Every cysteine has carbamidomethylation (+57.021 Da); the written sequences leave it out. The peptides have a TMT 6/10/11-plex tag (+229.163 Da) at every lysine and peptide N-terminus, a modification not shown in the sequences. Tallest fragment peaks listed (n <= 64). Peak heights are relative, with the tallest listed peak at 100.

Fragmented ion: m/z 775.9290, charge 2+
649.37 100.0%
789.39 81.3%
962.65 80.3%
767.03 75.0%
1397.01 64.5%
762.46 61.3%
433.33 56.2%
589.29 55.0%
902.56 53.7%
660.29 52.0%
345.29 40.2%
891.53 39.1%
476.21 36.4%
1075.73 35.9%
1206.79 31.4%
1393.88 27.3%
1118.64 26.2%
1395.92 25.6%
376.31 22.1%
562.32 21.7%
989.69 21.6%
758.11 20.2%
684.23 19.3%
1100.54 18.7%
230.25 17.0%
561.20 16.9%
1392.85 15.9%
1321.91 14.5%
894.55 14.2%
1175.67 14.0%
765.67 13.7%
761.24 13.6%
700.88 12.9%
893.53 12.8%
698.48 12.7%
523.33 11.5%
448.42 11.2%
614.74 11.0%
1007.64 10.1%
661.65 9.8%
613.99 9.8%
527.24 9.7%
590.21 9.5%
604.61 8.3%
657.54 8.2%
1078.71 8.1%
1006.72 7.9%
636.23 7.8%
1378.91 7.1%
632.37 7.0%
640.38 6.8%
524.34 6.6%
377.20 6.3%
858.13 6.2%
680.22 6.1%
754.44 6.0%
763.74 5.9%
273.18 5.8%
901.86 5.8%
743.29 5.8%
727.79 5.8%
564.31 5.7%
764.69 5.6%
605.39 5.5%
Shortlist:
  DMLAEISQ[+0.9840]GK	confident
PTMs: deamidation on Q8
Calculated monoisotopic mass: 1549.8427 Da
Matched intensity: 67%
Bonds covered: 9 of 9
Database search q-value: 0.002
Protein: 60S ribosomal protein L12-A (PAPYR_9600, A0ABQ8UAS1)
Taxon: Paratrimastix pyriformis
Observed mass: 1549.843 Da
Residues the ladder does not order: none
Peaks accounted for: 345.29 is b1 | 376.31 is y1 | 377.20 is y1 iso1 | 433.33 is y2 | 448.42 is a2 | 476.21 is b2 | 561.20 is a3 | 562.32 is y3 | 589.29 is b3 | 590.21 is b3 iso1 | 649.37 is y4 | 660.29 is b4 | 762.46 is y5 | 767.03 is precursor-H2O++ | 789.39 is b5 | 891.53 is y6 | 902.56 is b6 | 962.65 is y7 | 989.69 is b7 | 1075.73 is y8 | 1100.54 is b8-H2O | 1118.64 is b8 | 1175.67 is b9 | 1206.79 is y9

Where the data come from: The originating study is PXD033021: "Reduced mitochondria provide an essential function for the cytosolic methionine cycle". Sample origin: Paratrimastix pyriformis. Sample conditions: material: cells; tmt channels: differential centrifugation subcellular fractions (LOPIT). Protease: trypsin. Spectra were recorded on Orbitrap Fusion using CID fragmentation. Fragments were measured at unit resolution, so match them within 0.5 m/z.